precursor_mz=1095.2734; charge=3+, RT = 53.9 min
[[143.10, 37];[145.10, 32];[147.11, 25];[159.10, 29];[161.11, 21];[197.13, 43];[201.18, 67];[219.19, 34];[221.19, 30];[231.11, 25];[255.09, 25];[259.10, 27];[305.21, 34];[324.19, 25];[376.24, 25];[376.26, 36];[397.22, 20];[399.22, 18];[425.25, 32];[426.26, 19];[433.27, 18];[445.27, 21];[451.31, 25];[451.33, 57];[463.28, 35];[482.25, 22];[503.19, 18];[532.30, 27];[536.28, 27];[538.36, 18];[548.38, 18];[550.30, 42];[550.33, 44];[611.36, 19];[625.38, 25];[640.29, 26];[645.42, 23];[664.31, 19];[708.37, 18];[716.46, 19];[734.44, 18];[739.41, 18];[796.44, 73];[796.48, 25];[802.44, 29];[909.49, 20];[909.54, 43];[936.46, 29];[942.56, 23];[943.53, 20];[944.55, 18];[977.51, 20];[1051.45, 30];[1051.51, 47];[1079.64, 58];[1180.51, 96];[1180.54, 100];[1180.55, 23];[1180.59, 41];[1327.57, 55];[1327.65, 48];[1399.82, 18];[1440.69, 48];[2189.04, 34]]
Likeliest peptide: [iTRAQ8plex]-ASSPSSDDEFLQVPVIDLGLIGNSSK[iTRAQ8plex]
Reliability: 0.99
Order taken from the database: S3-D7, D8-E9, Q12-L18, G19-L20
Fragment matches: 1180.54 -> b9, 796.44 -> y5, 1079.64 -> y8, 451.33 -> y1, 1327.57 -> b10, 1440.69 -> b11, 909.54 -> y6, 463.28 -> b2, 936.46 -> b7, 532.30 -> b3-H2O, 376.24 -> b1, 625.38 -> y3, 445.27 -> b2-H2O, 538.36 -> y2, 739.41 -> y4

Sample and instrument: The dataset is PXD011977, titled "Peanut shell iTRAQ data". Organism of origin: Arachis hypogaea. Sample conditions: run type: fraction series; material: shell; extract: high-pH reversed-phase peptide fraction; itraq channels: mixed treatment conditions. The protease used was trypsin. Data acquired on TripleTOF 5600.